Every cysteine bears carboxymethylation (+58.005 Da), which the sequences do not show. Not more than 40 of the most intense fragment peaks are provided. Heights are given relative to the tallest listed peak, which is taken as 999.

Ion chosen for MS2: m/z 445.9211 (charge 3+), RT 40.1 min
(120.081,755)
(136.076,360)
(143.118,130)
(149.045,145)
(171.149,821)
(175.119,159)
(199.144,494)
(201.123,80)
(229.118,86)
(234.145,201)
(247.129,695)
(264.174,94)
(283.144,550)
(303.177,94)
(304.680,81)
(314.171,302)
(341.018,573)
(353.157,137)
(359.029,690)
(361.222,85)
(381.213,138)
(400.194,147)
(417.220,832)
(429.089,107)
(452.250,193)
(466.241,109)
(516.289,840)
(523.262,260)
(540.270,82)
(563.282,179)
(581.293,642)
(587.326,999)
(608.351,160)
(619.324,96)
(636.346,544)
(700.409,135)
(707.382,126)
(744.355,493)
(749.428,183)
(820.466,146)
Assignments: 587.326 y5, 516.289 y4, 417.220 y3, 636.346 b6, 523.262 b5, 749.428 b7, 608.351 a6, 175.119 y1, 400.194 y3-NH3, 820.466 b8, 353.157 b3, 700.409 y6, 466.241 b4, 619.324 b6-NH3, 303.177 y2
Match: TNHLGLLAVNQR - very high
PTMs: none
Molecular formula: C57H98N20O17
Calculated mass: 1334.7419 Da
Precursor mass error: -0.3 ppm
Intensity explained: 37%

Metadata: Species: Sus scrofa. Recorded for this sample: material: small intestinal submucosa; treatment: decellularized (commercial). Peptides were produced with trypsin as the protease. Recorded on Orbitrap Fusion.